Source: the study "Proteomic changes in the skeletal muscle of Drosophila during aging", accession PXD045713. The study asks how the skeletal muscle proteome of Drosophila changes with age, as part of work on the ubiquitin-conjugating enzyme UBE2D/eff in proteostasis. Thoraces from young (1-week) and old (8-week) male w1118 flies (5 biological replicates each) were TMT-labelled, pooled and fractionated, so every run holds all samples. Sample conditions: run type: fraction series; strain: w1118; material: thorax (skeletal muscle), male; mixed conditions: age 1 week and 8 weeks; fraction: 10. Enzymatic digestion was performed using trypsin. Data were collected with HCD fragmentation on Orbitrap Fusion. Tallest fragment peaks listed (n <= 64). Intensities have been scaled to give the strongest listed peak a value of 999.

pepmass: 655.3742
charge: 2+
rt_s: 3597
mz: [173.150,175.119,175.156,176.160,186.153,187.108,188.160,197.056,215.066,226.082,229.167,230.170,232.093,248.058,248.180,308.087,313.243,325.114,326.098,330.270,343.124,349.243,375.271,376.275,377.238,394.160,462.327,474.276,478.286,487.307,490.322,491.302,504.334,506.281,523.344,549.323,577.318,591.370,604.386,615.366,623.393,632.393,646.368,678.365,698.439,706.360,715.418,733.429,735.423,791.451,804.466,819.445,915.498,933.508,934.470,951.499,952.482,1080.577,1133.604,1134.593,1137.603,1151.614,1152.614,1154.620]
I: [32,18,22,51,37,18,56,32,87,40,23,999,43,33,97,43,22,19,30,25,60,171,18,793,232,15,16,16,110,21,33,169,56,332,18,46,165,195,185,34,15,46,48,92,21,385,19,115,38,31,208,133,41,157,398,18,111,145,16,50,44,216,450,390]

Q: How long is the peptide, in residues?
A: Peptide length = 7 residues.

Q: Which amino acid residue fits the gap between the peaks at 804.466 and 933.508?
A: Delta = 129.042; match: glutamate (E) (residue mass 129.043).

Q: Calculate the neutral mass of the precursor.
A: Using (m/z − 1.00728) × 2, the mass is 1308.734 Da.

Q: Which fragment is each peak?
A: 230.170 is intact tag; 376.275 is y1; 934.470 is b6; 706.360 is b4; 506.281 is b2; 377.238 is b1; 804.466 is y5; 604.386 is y3; 349.243 is a1; 491.302 is y2; 577.318 is b3; 933.508 is y6; 819.445 is b5; 733.429 is y4; 478.286 is a2; 678.365 is a4; 646.368 is parent-H2O^2+; 549.323 is a3; 915.498 is y6-H2O; 791.451 is a5; 715.418 is y4-H2O; 474.276 is y2-NH3

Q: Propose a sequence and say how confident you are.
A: [TMT6plex]-FEAELDK[TMT6plex]
How sure: 0.99

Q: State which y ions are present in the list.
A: y1, y2, y3, y4, y5 and y6.